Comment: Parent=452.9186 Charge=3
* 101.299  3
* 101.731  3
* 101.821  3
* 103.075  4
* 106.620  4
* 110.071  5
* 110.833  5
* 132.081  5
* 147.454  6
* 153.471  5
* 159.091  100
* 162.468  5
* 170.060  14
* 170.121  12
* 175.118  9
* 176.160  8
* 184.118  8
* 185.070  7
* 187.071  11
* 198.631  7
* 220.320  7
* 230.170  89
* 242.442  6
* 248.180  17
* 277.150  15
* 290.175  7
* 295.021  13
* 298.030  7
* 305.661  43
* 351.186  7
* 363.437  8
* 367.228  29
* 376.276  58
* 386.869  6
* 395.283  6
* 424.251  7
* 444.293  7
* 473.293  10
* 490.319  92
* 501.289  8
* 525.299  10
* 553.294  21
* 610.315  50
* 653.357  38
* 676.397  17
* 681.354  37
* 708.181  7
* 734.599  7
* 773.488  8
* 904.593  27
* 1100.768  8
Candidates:
- [TMT6plex]-HGEGAWNK[TMT6plex] - 99%
Mods: a TMT 6/10/11-plex tag on the N-terminus and a TMT 6/10/11-plex tag on K8
Elemental formula: C55[13C]8H95N15[15N]2O16
Monoisotopic mass: 1355.7352 Da
Share of listed intensity explained: 71%
From protein: Phosphoglycerate mutase (BPGM, A0A8C0T1A7)
Precursor neutral mass: 1355.734 Da
Stretches of unproven order: none
Interpreted peaks:
mz,ion
376.276,y1
490.319,y2
676.397,y3
367.228,b1
184.118,b1++
424.251,b2
553.294,b3
277.150,b3++
610.315,b4
305.661,b4++
681.354,b5
473.293,y2-NH3
525.299,a3
653.357,a5
187.071,internal-GE
110.071,imm H
159.091,imm W
230.170,whole tag

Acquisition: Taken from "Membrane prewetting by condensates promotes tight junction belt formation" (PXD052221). The sample analysed here came from Canis lupus familiaris. The sample: strain: MDCK-II. The protein sample was treated with trypsin for digestion. Acquisition instrument: Orbitrap Fusion Lumos.